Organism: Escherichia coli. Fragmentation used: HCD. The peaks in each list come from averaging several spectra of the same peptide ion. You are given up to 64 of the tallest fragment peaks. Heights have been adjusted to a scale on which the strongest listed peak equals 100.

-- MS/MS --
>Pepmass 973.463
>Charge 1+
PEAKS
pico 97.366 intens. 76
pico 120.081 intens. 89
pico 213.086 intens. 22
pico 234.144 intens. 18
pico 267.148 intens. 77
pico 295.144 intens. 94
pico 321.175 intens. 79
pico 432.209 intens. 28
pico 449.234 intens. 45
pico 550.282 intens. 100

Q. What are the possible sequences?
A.
- FFETQSSK: 0.99

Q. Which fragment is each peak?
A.
mz,ion
120.081,immonium F
234.144,y2
267.148,a2
295.144,b2
321.175,y3
432.209,y4-NH3
449.234,y4
550.282,y5

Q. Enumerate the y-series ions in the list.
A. y2, y3, y4 and y5.